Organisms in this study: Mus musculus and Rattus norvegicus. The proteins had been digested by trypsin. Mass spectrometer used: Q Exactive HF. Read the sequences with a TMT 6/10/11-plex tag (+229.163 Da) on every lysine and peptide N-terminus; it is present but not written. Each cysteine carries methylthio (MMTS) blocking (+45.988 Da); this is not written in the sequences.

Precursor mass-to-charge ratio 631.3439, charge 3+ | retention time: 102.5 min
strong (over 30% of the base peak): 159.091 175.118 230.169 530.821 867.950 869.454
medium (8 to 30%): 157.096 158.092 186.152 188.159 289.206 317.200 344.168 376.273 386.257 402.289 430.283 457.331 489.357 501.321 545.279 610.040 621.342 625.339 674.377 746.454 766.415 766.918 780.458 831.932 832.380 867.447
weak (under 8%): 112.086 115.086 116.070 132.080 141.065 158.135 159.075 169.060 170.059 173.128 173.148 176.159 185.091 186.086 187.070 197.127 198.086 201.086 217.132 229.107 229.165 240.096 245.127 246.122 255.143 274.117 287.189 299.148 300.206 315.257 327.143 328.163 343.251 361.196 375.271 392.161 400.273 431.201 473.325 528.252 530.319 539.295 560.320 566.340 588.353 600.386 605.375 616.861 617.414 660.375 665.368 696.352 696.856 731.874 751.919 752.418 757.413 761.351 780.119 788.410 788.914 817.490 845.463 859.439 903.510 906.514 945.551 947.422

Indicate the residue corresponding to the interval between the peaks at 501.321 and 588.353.
A residue mass of 87.032, that of serine (S), matches the observed gap of 87.032.

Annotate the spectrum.
112.086 -> imm R-NH3 | 158.092 -> y1-NH3+ | 159.091 -> imm W | 175.118 -> y1+ | 230.169 -> intact tag | 289.206 -> a1+ | 317.200 -> b1+ | 344.168 -> y2-NH3+ | 361.196 -> y2+ | 402.289 -> a2+ | 430.283 -> b2+ | 431.201 -> y3-NH3+ | 473.325 -> a3+ | 501.321 -> b3+ | 528.252 -> y4-NH3+ | 530.821 -> b6++ | 545.279 -> y4+ | 560.320 -> internal-SKD | 566.340 -> b7++ | 588.353 -> b4+ | 625.339 -> p-H2O+++ | 665.368 -> b9-H2O++ | 674.377 -> b9++ | 696.352 -> y10++ | 696.856 -> y10++ M+1 | 731.874 -> y11++ | 757.413 -> b11-H2O++ | 761.351 -> y6+ | 766.415 -> b11++ | 766.918 -> b11++ M+1 | 788.410 -> y12++ | 947.422 -> y8+

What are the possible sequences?
SLASKDAESPSWR
Certainty: 99%

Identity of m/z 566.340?
Ion: b7++. m/z: 566.340. Corresponds to the first 7 residues (SLASKDA), charge 2+.

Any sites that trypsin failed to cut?
1: after K5.

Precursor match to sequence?
The theoretical m/z is 631.3475, which gives an error of -5.6 ppm.